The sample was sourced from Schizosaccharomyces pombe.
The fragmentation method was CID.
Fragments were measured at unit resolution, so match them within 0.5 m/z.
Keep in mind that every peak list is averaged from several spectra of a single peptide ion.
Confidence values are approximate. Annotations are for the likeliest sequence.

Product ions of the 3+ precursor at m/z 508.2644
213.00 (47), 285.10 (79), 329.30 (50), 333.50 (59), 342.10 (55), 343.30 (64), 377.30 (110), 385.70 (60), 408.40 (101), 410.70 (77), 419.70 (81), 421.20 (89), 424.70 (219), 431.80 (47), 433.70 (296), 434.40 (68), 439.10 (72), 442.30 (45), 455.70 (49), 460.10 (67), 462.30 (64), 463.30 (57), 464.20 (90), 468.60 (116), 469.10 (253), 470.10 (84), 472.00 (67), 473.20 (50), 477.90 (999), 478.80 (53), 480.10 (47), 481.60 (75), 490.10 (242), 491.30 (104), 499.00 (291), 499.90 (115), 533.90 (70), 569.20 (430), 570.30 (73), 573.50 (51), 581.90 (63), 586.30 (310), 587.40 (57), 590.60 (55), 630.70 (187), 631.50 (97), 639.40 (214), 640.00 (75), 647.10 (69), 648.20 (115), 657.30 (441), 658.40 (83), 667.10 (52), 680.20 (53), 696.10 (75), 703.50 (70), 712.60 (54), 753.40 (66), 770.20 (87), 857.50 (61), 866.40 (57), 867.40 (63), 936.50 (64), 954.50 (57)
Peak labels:
439.10 → y3
586.30 → y4
657.30 → y5
770.20 → y6
385.70 → y6++
857.50 → y7
954.50 → y8
477.90 → y8++
343.30 → b3
569.20 → b5
753.40 → b7
377.30 → b7++
866.40 → b8
433.70 → b8++
421.20 → y3-H2O
424.70 → b8-H2O++
639.40 → y11-H2O++ or y5-H2O
648.20 → y11++ or b6-H2O
570.30 → b5 iso1
587.40 → y4 iso1
658.40 → y5 iso1
Proposed peptide: VKDPEPSIAFYEK - near certain, 99%
Mods: none
Molecular formula: C71H107N15O22
Monoisotopic mass: 1521.7715 Da
Explained intensity: 52%
Backbone bonds with an ion: 7 of 12
Protein match: Lactoylglutathione lyase (glo1, Q09751)
Location: 174-186
Organism: Schizosaccharomyces pombe